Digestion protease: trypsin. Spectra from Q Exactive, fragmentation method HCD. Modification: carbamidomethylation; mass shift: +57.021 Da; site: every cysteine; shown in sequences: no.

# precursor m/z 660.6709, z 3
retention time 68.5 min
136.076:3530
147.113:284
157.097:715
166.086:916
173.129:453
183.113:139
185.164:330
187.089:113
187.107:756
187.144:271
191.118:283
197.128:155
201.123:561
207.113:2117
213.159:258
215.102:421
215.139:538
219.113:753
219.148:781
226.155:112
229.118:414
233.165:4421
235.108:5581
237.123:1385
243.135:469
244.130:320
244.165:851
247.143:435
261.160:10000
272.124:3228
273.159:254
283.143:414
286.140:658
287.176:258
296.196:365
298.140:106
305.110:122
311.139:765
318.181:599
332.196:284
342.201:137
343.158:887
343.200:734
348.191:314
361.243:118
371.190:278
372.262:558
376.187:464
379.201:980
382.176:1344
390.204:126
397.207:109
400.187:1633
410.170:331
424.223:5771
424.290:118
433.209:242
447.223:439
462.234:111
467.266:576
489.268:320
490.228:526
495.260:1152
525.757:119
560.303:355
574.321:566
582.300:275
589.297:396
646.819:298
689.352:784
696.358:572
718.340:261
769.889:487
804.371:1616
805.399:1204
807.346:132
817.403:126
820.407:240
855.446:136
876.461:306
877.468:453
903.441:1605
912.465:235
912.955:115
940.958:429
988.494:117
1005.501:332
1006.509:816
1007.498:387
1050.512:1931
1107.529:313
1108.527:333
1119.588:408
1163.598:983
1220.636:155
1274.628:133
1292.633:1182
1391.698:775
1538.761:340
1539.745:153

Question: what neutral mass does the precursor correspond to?
In daltons, 1978.991, from (m/z − 1.00728) × 3.

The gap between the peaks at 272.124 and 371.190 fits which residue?
Observed difference: 99.066. Matching residue: valine (V). Residue mass: 99.068.

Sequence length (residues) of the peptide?
The peptide is 18 residues long.

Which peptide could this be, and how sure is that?
#1 VGDVAFVELFVDDSDKPK, 0.99

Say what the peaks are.
147.113 [y1], 157.097 [b2], 226.155 [y2-H2O], 244.130 [a3], 244.165 [y2], 272.124 [b3], 286.140 [internal DVA], 318.181 [internal VAF], 342.201 [internal VEL], 343.158 [internal GDVA], 343.200 [a4], 371.190 [b4], 372.262 [y3], 376.187 [internal FVE], 390.204 [internal ELF], 424.223 [b5-H2O], 433.209 [internal DVAF], 447.223 [internal AFVE], 489.268 [internal FVEL], 525.757 [y9 2+], 574.321 [y5], 582.300 [y10 2+], 589.297 [b6], 646.819 [y11 2+], 689.352 [y6], 696.358 [y12 2+], 769.889 [y13 2+], 804.371 [y7], 805.399 [y14 2+], 817.403 [b8], 903.441 [y8], 912.465 [y16 2+], 940.958 [y17 2+], 1050.512 [y9], 1163.598 [y10], 1274.628 [y11-H2O], 1292.633 [y11], 1391.698 [y12], 1538.761 [y13]

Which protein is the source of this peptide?
RRM domain-containing protein (PSYICH_LOCUS10482, A0A9P0D3M1), residues 74 to 91.

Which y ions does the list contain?
y1, y2, y3, y5, y6, y7, y8, y9, y10, y11, y12, y13, y14, y16 and y17.

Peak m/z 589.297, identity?
That's b6 at m/z 589.297, in other words the first 6 residues (VGDVAF), charge 1+.

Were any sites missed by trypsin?
Missed sites: 0.